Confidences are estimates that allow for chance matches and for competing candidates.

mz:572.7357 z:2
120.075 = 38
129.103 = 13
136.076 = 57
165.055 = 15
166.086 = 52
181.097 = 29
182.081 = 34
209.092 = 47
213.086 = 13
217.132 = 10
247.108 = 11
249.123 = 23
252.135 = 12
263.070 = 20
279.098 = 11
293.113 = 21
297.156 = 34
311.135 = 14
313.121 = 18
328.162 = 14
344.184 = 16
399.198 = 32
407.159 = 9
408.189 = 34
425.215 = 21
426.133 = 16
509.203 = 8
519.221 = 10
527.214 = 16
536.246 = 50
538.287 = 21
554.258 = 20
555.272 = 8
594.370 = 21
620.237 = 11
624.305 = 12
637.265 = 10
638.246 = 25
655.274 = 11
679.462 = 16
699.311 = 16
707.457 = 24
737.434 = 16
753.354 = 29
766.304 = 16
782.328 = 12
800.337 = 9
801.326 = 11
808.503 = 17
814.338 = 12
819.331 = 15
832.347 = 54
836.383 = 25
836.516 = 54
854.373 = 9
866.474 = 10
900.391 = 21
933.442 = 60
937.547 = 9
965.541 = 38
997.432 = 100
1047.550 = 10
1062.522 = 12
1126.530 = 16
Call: EPAQQYDM[Oxidation]F
How sure: 0.90
PTMs: oxidation on M8 | Backbone bonds with an ion: 3 of 8 | Organism: Homo sapiens | Observed mass: 1143.457 Da | Order not shown by the fragments: E1-Q5, Y6-D7
Peak labels:
m/z 136.076: Imm-Y
m/z 166.086: y(1)
m/z 209.092: b(2)-18
m/z 249.123: y(2)-64
m/z 297.156: int(PAQ)
m/z 313.121: y(2)
m/z 328.162: int(AQQ)
m/z 407.159: int(QYD)
m/z 408.189: b(4)-18
m/z 425.215: int(PAQQ)
m/z 426.133: int(YDM[Oxidation])
m/z 527.214: y(4)-64
m/z 536.246: b(5)-18
m/z 554.258: b(5)
m/z 655.274: y(5)-64
m/z 699.311: b(6)-18
m/z 814.338: b(7)-18
m/z 832.347: b(7)
m/z 854.373: y(7)-64

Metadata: Taxon: Homo sapiens. Experimental condition: strain: C1R.B*35:01; material: B-lymphoblastoid cells; genotype: transfected with HLA-B*35:01; treatment: uninfected; extract: HLA class I peptides immunopurified with W6/32 antibody; fraction: pool 9. No protease digestion was performed before the peptides were measured. Instrument used: Q Exactive.